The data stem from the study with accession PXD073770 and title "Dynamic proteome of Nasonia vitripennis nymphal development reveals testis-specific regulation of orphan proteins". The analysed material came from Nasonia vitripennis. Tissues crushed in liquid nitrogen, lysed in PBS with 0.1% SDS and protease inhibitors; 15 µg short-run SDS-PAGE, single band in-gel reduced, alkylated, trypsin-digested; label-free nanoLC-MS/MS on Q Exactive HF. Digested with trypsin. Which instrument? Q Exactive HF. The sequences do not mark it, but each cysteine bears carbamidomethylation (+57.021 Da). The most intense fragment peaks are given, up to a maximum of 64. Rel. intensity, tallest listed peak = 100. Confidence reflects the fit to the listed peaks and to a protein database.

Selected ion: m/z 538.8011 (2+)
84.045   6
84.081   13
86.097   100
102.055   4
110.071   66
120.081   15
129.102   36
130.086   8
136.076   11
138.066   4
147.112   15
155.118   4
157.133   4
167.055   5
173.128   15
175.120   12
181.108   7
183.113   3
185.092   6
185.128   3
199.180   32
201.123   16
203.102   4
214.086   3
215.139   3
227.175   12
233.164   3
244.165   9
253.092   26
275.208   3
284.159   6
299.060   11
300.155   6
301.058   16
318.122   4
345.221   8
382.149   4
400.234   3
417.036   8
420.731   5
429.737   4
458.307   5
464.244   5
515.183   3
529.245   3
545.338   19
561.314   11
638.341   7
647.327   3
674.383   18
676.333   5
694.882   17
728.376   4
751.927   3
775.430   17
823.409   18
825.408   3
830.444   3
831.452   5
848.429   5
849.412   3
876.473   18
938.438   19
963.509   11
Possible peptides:
1. LSTTESLGLR, almost certain, 99%
Mods: none
Molecular formula: C45H81N13O17
Calculated mass: 1075.5873 Da
Precursor error: +0.3 ppm
Precursor neutral mass: 1075.588 Da
Labelled peaks:
- immonium E-H2O, 84.05
- immonium L/I, 86.10
- immonium E, 102.06
- a2, 173.13
- y1, 175.12
- b2-H2O, 183.11
- b2, 201.12
- b3-H2O, 284.16
- y3, 345.22
- y8-H2O^2, 429.74
- y4, 458.31
- y5, 545.34
- y6, 674.38
- y7, 775.43
- y8, 876.47
- y9, 963.51